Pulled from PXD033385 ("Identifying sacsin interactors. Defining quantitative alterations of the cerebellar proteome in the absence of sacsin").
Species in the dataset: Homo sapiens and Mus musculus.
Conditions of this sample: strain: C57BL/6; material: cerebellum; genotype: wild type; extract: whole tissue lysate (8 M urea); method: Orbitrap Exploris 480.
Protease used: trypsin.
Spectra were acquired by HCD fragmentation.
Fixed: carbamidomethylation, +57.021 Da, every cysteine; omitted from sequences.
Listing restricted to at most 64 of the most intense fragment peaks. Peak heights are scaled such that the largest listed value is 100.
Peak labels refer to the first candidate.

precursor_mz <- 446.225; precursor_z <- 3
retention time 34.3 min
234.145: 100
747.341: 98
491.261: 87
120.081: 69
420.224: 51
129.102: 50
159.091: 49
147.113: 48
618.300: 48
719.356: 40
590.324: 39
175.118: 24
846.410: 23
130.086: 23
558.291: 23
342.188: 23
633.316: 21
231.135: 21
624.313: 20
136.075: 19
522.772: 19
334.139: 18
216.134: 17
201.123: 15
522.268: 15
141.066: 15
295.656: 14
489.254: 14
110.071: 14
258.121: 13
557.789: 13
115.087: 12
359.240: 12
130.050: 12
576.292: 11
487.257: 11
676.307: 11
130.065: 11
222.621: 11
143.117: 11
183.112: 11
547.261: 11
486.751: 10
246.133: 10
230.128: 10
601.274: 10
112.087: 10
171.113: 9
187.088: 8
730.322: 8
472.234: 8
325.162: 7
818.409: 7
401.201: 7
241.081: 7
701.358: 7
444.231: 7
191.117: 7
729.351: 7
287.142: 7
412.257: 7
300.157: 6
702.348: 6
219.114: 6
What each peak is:
y1 147.113
y2 234.145
y3 420.224
y4 491.261
y4++ 246.133
y5 590.324
y9++ 576.292
y10++ 633.316
b3 342.188
b4 489.254
b5 618.300
b6 747.341
b7 846.410
y1-H2O 129.102
y1-NH3 130.086
y2-H2O 216.134
y6-H2O 701.358
y6-NH3 702.348
y10-H2O++ 624.313
b3-NH3 325.162
b4-NH3 472.234
b5-NH3 601.274
a7 818.409
VA-CO internal 143.117
VA internal 171.113
AW-CO internal 230.128
AW internal 258.121
EVA internal 300.157
NRFE internal 547.261
immonium R-NH3 112.087
immonium F 120.081
immonium W 159.091
Rank 1: ANRFEEVAWSK
Conf.: firm
Formula: C60H89N17O18
Explained intensity: 68%
Bond coverage: 10 of 10
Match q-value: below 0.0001
Measured neutral mass: 1335.653 Da